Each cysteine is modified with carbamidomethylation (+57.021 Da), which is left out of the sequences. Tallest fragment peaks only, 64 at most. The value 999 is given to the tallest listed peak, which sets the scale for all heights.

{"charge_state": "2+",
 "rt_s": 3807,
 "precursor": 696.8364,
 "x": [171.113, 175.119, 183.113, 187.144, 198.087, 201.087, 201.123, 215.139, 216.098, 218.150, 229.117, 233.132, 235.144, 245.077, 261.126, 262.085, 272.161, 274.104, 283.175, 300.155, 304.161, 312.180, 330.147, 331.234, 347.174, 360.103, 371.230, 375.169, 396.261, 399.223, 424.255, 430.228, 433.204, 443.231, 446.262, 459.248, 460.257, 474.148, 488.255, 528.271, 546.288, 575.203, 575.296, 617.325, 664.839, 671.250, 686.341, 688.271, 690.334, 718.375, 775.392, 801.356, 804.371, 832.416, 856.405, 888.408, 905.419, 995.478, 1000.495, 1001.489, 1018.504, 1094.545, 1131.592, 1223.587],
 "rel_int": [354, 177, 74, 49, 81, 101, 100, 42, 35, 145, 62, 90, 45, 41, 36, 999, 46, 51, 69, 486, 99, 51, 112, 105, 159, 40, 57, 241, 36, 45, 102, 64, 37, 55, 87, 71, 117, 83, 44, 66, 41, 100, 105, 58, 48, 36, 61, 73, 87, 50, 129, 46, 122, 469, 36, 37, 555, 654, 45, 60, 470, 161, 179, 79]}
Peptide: GGM[Oxidation]ILTNDEDIAK (almost certain, 99%)
Elemental formula: C57H97N15O23S
Calculated mass: 1391.6602 Da
Precursor mass error: -1.4 ppm
Intensity explained: 51%
Cleavages seen: 9 of 12
Protein: Serine hydroxymethyltransferase (glyA1, Q5LPA8)
Position in protein: 244-256
Species: Ruegeria pomeroyi
Explained peaks:
| m/z | ion |
|---|---|
| 262.09 | b(3)+ |
| 905.42 | y(8)+ |
| 1018.50 | y(9)+ |
| 375.17 | b(4)+ |
| 1131.59 | y(10)+ |
| 347.17 | a(4)+ |
| 218.15 | y(2)+ |
| 804.37 | y(7)+ |
| 460.26 | a(5)+ |
| 331.23 | y(3)+ |
| 575.30 | y(5)+ |
| 424.26 | b(5)-CH4SO+ |
| 201.12 | y(2)-NH3+ |
| 233.13 | internal M[Oxidation]I-CO |
| 446.26 | y(4)+ |
| 690.33 | y(6)+ |
| 474.15 | internal NDED |
| 198.09 | b(3)-CH4SO+ |
| 229.12 | internal DI |
| 1001.49 | y(9)-NH3+ |
| 187.14 | internal LT-CO |
| 664.84 | parent-CH4SO++ |
| 1000.50 | y(9)-H2O+ |
| 488.26 | b(5)+ |
| 215.14 | internal LT |
| 245.08 | internal DE |
| 360.10 | internal DED |
| 261.13 | internal M[Oxidation]I |
| 216.10 | internal TN |
Probable co-eluting peptide: VAEVYGGTAIEER (2+), giving b(2)+ 171.11, y(1)+ 175.12, b(3)+ 300.16, y(2)+ 304.16, b(4)+ 399.22, y(3)+ 433.20, y(4)+ 546.29, y(5)+ 617.33, y(6)+ 718.38, y(7)+ 775.39, y(8)+ 832.42, y(9)+ 995.48, y(10)+ 1094.55, y(11)+ 1223.59

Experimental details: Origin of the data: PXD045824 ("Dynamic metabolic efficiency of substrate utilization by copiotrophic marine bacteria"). Species listed for the study: Alteromonas macleodii and Ruegeria pomeroyi DSS-3. The sample: strain: DSS-3; material: cells; medium: acetate. Proteins were digested with trypsin. These spectra were measured on Orbitrap Fusion.